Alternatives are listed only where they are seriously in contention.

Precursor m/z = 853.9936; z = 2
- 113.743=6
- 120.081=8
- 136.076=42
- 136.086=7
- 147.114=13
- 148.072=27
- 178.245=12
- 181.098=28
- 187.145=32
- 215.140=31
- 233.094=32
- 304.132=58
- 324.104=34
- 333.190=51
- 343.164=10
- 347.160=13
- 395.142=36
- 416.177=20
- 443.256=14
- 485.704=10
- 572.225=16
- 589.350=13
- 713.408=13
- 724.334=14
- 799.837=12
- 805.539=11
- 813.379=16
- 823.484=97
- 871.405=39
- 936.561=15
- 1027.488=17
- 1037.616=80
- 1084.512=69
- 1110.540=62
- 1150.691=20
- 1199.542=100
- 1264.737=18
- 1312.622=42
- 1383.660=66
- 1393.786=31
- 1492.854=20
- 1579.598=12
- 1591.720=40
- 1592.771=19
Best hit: TIVENITLPHTLLSR (0.99)
Theoretical neutral mass: 1705.9727 Da
Error: -0.0 ppm
Share of listed intensity explained: 28%
Source protein: DNA replication licensing factor mcm-4 (mcm-4, Q95XQ8)
Location: 588-602
Protein's organism: Caenorhabditis elegans
Neutral mass: 1705.973 Da
What each peak is:
823.484,y7+
1037.616,y9+
187.145,a2+
215.140,b2+
1393.786,y12+
1150.691,y10+
1492.854,y13+
1264.737,y11+
936.561,y8+
443.256,b4+
343.164,internal-VEN

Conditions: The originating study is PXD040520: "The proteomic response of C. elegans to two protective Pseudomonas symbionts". In terms of species, the sample is from Caenorhabditis elegans. Experimental condition: material: whole body; genotype: wild type; treatment: Pseudomonas lurida MYb11; time: 12 h post L4 (young adult); medium: peptone-free medium plates. Proteins were cut into peptides with trypsin. Instrument used: Orbitrap Fusion Lumos. Fragmentation used: HCD.